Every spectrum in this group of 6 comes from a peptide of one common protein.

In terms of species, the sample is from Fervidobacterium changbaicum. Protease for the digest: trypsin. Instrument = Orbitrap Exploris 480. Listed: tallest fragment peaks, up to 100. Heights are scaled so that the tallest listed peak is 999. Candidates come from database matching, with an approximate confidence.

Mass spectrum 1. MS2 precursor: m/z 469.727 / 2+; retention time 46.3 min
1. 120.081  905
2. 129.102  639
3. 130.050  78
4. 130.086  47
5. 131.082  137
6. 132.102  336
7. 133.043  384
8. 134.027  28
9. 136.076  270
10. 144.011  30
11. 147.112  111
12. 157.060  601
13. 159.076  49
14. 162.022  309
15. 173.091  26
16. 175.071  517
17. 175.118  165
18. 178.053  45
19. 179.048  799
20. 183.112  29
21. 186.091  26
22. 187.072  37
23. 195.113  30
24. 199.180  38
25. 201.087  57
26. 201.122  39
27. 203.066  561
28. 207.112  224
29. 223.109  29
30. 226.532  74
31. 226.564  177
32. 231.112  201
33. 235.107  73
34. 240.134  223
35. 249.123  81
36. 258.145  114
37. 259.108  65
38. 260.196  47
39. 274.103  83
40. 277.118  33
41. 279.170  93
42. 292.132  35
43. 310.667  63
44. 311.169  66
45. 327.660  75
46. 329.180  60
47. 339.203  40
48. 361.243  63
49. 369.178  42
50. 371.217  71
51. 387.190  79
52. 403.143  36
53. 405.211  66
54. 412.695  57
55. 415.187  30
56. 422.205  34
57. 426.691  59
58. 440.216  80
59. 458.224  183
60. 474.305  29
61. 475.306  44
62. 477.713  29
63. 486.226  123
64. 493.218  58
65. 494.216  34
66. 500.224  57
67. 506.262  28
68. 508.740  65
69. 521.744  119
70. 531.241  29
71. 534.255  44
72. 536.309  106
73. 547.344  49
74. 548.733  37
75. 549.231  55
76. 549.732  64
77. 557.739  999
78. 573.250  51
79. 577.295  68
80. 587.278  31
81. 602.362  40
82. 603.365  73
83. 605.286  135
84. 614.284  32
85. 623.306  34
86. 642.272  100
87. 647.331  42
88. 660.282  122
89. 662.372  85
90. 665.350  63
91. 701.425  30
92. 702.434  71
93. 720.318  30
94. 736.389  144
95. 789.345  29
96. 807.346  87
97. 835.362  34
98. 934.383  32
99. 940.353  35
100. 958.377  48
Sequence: SDAEKEFL
Match probability: 98%
Ion assignments: 132.102 (y1), 279.170 (y2), 536.309 (y4), 665.350 (y5), 736.389 (y6), 203.066 (b2), 274.103 (b3), 403.143 (b4), 531.241 (b5), 660.282 (b6), 807.346 (b7), 642.272 (b6-H2O), 789.345 (b7-H2O), 175.071 (a2), 311.169 (int. AEK-H2O), 329.180 (int. AEK), 405.211 (int. KEF), 458.224 (int. AEKE), 534.255 (int. EKEF), 120.081 (Imm-F)

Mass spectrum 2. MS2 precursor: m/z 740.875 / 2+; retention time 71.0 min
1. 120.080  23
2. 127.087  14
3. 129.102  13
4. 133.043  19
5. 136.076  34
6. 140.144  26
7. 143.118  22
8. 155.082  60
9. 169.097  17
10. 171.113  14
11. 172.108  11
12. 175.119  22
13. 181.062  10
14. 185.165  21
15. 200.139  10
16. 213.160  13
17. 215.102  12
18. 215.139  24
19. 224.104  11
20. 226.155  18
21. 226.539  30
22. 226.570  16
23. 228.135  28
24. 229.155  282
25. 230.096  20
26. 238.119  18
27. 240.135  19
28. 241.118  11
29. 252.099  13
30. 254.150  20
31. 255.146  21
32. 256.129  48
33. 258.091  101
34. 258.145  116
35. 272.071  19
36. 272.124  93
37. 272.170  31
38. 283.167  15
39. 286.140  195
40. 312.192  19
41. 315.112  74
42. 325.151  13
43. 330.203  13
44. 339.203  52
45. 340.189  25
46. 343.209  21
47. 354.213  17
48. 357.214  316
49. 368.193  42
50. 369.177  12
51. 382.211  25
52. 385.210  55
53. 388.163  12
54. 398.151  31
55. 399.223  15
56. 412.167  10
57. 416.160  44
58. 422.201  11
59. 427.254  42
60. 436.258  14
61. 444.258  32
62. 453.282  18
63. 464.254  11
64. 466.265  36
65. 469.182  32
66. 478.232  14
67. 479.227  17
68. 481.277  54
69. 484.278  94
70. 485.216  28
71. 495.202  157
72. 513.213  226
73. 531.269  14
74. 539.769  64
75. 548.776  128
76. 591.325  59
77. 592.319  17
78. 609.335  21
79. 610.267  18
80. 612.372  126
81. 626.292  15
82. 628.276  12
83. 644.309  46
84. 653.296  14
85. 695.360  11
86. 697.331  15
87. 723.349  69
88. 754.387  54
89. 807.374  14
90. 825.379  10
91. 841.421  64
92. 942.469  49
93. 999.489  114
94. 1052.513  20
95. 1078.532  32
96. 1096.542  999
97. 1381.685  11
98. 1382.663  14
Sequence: VN(+0.98)GIPGTSYFTAPR
Match probability: 99%
Ion assignments: 175.119 (y1), 272.170 (y2), 343.209 (y3), 444.258 (y4), 591.325 (y5), 754.387 (y6), 841.421 (y7), 942.469 (y8), 999.489 (y9), 1096.542 (y10), 548.776 (y10^2), 1381.685 (y13), 215.102 (b2), 272.124 (b3), 385.210 (b4), 255.146 (y2-NH3), 1078.532 (y10-H2O), 539.769 (y10-H2O^2), 464.254 (b5-H2O), 357.214 (a4), 238.119 (int. PGT-H2O), 256.129 (int. PGT), 286.140 (int. N(+0.98)GI), 653.296 (int. PGTSYF), 120.080 (Imm-F), 136.076 (Imm-Y)

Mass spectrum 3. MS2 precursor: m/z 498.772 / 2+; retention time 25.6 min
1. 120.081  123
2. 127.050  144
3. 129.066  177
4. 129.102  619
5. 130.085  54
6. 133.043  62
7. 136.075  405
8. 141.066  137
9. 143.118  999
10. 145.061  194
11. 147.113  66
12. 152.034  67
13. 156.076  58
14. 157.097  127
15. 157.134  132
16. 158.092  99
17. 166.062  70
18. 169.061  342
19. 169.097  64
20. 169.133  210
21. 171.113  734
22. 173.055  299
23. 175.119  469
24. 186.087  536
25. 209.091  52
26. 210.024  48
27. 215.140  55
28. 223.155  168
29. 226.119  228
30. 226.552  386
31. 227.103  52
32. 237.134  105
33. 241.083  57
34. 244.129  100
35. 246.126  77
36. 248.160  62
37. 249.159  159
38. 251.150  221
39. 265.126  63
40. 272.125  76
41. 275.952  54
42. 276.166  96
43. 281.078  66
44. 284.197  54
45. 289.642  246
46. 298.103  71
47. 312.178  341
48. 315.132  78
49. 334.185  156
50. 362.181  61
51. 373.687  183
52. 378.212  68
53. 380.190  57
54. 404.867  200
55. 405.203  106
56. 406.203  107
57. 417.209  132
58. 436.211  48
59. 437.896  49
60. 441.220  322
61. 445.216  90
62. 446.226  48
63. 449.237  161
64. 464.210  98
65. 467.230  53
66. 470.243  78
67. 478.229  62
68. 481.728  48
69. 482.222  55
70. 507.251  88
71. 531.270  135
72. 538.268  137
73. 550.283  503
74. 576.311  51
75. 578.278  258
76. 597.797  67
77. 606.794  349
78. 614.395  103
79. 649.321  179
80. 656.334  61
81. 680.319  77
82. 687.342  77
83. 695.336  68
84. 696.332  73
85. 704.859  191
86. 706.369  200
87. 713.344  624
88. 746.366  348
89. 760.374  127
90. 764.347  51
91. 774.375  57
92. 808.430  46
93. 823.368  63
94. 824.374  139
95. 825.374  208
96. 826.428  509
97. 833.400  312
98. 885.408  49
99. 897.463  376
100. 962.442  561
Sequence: VALYTNSTK
Match probability: 99%
Ion assignments: 147.113 (y1), 248.160 (y2), 449.237 (y4), 550.283 (y5), 713.344 (y6), 826.428 (y7), 897.463 (y8), 171.113 (b2), 284.197 (b3), 129.102 (y1-H2O), 130.085 (y1-NH3), 695.336 (y6-H2O), 808.430 (y7-H2O), 405.203 (y7-NH3^2), 833.400 (b8-NH3), 143.118 (a2), 136.075 (Imm-Y)

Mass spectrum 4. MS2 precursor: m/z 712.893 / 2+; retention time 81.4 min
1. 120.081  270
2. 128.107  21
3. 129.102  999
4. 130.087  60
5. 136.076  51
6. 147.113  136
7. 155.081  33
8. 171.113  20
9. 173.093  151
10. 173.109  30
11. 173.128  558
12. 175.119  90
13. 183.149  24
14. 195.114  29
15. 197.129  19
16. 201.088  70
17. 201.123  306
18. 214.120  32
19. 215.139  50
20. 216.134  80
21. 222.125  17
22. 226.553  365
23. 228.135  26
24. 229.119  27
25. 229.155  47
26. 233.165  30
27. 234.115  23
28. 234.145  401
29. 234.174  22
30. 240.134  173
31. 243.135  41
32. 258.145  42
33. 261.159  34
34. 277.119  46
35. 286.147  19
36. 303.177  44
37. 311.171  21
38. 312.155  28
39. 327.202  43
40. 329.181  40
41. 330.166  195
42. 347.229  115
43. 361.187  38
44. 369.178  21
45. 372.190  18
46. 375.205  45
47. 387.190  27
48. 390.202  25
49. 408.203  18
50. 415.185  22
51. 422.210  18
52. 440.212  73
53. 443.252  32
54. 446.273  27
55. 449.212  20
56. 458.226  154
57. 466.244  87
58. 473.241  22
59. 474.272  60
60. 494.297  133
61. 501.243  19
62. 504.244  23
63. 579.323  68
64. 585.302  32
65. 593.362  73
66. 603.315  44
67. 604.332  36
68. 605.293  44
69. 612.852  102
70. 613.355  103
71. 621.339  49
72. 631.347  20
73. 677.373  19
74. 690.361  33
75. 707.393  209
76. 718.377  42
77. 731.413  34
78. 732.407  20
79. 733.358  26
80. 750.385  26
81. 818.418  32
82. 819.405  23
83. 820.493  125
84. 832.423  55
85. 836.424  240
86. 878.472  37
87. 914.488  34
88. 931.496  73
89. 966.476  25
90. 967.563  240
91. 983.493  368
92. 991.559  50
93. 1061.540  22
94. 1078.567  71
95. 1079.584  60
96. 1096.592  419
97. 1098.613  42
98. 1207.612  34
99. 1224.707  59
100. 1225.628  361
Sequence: AEKEFLNVFISK
Match probability: 99%
Ion assignments: 147.113 (y1), 234.145 (y2), 347.229 (y3), 494.297 (y4), 593.362 (y5), 820.493 (y7), 967.563 (y8), 1096.592 (y9), 1224.707 (y10), 612.852 (y10^2), 677.373 (y11^2), 201.088 (b2), 329.181 (b3), 458.226 (b4), 605.293 (b5), 718.377 (b6), 832.423 (b7), 931.496 (b8), 466.244 (b8^2), 1078.567 (b9), 129.102 (y1-H2O), 130.087 (y1-NH3), 216.134 (y2-H2O), 1079.584 (y9-NH3), 604.332 (y10-NH3^2), 311.171 (b3-H2O), 312.155 (b3-NH3), 440.212 (b4-H2O), 408.203 (b7-NH3^2), 1061.540 (b9-NH3), 173.093 (a2), 327.202 (int. LNV), 361.187 (int. NVF), 369.178 (int. EKE-H2O), 372.190 (int. EFL-H2O), 375.205 (int. FLN), 387.190 (int. EKE), 390.202 (int. EFL), 474.272 (int. FLNV), 504.244 (int. EFLN), 120.081 (Imm-F), 613.355 (y10^2 isotope)

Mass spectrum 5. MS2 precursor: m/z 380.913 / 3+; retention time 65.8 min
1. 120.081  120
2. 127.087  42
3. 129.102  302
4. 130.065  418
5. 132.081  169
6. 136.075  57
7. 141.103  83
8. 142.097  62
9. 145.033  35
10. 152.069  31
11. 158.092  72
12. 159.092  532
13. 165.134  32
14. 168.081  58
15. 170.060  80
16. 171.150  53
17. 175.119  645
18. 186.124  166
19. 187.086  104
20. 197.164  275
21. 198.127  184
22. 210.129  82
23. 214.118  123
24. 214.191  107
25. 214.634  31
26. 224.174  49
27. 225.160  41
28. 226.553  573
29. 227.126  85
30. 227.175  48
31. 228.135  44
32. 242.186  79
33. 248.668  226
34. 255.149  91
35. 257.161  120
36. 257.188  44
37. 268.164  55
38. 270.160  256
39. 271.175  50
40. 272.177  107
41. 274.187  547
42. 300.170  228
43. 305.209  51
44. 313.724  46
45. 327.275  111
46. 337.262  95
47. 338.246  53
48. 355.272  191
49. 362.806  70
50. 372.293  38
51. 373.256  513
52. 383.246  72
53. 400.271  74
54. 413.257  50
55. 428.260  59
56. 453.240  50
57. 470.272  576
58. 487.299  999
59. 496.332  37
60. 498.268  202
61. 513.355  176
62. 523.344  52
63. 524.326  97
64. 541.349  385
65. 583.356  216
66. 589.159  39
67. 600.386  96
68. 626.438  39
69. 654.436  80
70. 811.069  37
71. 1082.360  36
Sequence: KIIWLNVVR
Match probability: 99%
Ion assignments: 175.119 (y1), 274.187 (y2), 373.256 (y3), 487.299 (y4), 600.386 (y5), 242.186 (b2), 355.272 (b3), 541.349 (b4), 271.175 (b4^2), 654.436 (b5), 158.092 (y1-NH3), 257.161 (y2-NH3), 470.272 (y4-NH3), 583.356 (y5-NH3), 224.174 (b2-H2O), 225.160 (b2-NH3), 337.262 (b3-H2O), 338.246 (b3-NH3), 523.344 (b4-H2O), 524.326 (b4-NH3), 214.191 (a2), 327.275 (a3), 513.355 (a4), 626.438 (a5), 186.124 (int. NV-CO), 214.118 (int. NV), 227.175 (int. II), 228.135 (int. LN), 272.177 (int. IW-CO), 300.170 (int. IW), 413.257 (int. IIW), 159.092 (Imm-W)

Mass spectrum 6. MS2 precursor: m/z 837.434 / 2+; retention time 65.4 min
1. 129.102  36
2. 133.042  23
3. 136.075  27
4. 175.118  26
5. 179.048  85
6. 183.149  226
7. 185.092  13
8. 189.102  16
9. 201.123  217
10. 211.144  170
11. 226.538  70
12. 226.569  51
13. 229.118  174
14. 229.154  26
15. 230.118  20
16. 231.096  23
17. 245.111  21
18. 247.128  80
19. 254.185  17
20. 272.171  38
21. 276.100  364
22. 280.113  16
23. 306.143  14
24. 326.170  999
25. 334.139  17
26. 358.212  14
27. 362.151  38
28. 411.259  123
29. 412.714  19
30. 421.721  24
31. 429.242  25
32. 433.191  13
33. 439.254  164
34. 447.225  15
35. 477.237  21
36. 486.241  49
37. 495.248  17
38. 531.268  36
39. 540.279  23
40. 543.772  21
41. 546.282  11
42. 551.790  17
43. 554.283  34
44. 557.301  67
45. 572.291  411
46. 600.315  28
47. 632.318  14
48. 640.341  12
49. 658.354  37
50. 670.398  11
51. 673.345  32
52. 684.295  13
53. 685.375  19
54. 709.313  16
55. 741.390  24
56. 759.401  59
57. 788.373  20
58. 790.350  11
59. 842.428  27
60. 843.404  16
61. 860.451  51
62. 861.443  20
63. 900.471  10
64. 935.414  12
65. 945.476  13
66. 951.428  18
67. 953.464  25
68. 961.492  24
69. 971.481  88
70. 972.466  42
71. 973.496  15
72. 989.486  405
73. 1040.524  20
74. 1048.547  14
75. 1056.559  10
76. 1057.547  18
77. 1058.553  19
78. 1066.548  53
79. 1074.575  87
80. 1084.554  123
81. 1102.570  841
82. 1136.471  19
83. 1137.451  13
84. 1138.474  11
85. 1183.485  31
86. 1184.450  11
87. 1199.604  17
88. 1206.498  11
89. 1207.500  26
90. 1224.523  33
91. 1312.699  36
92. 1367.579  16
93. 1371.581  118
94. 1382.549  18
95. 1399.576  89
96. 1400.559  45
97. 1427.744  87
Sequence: KASAAQTTTEIPIDID
Match probability: 99%
Ion assignments: 247.128 (y2), 362.151 (y3), 572.291 (y5), 685.375 (y6), 358.212 (b4), 429.242 (b5), 557.301 (b6), 658.354 (b7), 759.401 (b8), 860.451 (b9), 989.486 (b10), 495.248 (b10^2), 1102.570 (b11), 551.790 (b11^2), 1199.604 (b12), 600.315 (b12^2), 1312.699 (b13), 1427.744 (b14), 229.118 (y2-H2O), 554.283 (y5-H2O), 540.279 (b6-NH3), 640.341 (b7-H2O), 741.390 (b8-H2O), 842.428 (b9-H2O), 421.721 (b9-H2O^2), 971.481 (b10-H2O), 972.466 (b10-NH3), 486.241 (b10-H2O^2), 1084.554 (b11-H2O), 961.492 (a10), 1074.575 (a11), 183.149 (int. IP-CO), 211.144 (int. IP), 231.096 (int. TE), 326.170 (int. PID), 433.191 (int. TTTE), 439.254 (int. IPID)

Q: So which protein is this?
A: Ig-like domain (Group 3) (CBS1_04245, A0ABX5QRR5).

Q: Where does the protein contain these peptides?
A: SDAEKEFL (165-172), AEKEFLNVFISK (167-178), KASAAQTTTEIPIDID (205-220), VALYTNSTK (221-229), VNGIPGTSYFTAPR (266-279), KIIWLNVVR (317-325).

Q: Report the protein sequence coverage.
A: 62 of its 656 residues (9%).